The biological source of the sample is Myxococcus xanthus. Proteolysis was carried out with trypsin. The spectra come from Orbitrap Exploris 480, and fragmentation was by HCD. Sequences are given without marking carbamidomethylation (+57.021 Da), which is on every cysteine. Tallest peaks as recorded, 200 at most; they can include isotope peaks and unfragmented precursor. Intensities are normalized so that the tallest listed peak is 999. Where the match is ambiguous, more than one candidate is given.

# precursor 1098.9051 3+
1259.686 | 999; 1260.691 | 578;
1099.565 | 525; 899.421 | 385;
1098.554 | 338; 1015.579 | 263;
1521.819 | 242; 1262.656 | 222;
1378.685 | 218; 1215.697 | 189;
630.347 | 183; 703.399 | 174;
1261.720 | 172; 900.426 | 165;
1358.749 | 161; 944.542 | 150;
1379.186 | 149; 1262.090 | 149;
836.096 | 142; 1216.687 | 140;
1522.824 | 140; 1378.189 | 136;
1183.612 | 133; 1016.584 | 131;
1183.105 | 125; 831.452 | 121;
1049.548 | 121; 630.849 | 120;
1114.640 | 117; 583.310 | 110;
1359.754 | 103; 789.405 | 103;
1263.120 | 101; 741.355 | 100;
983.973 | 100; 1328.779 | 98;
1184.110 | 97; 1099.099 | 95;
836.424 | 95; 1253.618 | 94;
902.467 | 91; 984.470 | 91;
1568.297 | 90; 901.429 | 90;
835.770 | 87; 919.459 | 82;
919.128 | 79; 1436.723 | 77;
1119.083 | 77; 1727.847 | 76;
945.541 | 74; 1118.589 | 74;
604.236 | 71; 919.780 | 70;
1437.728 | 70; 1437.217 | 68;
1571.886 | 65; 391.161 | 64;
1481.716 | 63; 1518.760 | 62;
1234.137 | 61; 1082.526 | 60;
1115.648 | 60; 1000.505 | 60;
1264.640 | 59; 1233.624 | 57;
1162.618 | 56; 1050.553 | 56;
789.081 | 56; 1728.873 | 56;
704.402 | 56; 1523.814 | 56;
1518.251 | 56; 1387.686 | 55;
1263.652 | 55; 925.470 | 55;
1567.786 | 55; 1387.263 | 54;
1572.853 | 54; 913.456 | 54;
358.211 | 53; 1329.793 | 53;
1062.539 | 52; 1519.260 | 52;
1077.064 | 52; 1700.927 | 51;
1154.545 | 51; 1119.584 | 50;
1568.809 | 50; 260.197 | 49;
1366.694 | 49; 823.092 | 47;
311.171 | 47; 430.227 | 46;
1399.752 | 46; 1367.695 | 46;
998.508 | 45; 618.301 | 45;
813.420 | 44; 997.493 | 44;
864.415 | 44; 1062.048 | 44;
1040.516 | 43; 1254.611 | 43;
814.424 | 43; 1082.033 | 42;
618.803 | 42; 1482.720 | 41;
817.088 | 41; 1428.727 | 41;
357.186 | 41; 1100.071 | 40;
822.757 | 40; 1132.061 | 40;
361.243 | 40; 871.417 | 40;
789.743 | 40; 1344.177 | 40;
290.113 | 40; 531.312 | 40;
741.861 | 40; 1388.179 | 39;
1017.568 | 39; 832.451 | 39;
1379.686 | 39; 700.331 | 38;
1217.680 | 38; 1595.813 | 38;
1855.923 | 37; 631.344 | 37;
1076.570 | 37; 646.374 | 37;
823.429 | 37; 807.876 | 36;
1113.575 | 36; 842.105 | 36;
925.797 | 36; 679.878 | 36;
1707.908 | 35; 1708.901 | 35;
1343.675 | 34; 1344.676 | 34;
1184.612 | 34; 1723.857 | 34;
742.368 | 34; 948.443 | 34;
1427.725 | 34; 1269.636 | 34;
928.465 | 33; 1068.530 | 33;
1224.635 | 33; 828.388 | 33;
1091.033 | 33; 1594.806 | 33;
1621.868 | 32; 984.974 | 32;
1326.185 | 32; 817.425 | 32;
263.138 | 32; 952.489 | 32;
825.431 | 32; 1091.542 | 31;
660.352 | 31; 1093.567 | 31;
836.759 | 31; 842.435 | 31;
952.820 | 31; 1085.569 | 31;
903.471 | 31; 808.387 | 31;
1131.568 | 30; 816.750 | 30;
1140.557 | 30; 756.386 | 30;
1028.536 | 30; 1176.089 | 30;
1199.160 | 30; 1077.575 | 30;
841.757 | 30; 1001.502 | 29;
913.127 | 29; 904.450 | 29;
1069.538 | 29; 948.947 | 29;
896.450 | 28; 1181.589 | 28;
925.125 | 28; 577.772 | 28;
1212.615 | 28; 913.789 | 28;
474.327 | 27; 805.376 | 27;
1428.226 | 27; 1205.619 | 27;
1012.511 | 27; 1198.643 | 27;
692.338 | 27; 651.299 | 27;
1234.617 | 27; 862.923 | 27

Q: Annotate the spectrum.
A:
- 260.197: y2
- 263.138: b5++
- 357.186: b3
- 361.243: y3
- 474.327: y4
- 577.772: b12++
- 583.310: internal PGTVLD
- 618.301: b13-H2O++
- 618.803: b13-H2O++ iso1
- 646.374: y6
- 703.399: y7
- 704.402: y7 iso1
- 741.355: b7
- 789.405: b16-NH3++
- 828.388: b8
- 831.452: y8
- 832.451: y8 iso1
- 899.421: b9
- 900.426: b9 iso1
- 901.429: b9 iso2
- 944.542: y9
- 945.541: y9 iso1
- 948.443: b19++
- 948.947: b19++ iso1
- 983.973: b20++
- 984.470: b20++ iso1
- 984.974: b20++ iso2
- 1015.579: y10
- 1016.584: y10 iso1
- 1040.516: b21++
- 1082.033: b22-H2O++
- 1082.526: b22-H2O++ iso1
- 1091.033: b22++
- 1091.542: b22++ iso1
- 1114.640: y11
- 1115.648: y11 iso1
- 1131.568: b23-H2O++
- 1132.061: b23-H2O++ iso1
- 1140.557: b23++
- 1154.545: b12
- 1176.089: b24++
- 1198.643: y24++
- 1215.697: y12
- 1253.618: b13
- 1254.611: b13 iso1
- 1328.779: y13
- 1329.793: y13 iso1
- 1366.694: b14
- 1367.695: b14 iso1
- 1481.716: b15
- 1482.720: b15 iso1
- 1518.251: b31++
- 1518.760: b31++ iso1
- 1519.260: b31++ iso2
- 1571.886: y16
- 1594.806: b16
- 1595.813: b16 iso1
- 1700.927: y17
- 1723.857: b17

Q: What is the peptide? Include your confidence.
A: RAEPASESAPGTVLDIEGDALTVALQGGDLTLK 0.99

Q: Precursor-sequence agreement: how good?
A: The theoretical value, m/z 1098.9070, yields a relative error of -1.7 ppm.

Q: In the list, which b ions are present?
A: b3, b5, b7, b8, b9, b12, b13, b14, b15, b16, b17, b19, b20, b21, b22, b23, b24 and b31.

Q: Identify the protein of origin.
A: Non-ribosomal peptide synthetase (MXAN_2796, Q1D8L0), residues 248 to 280.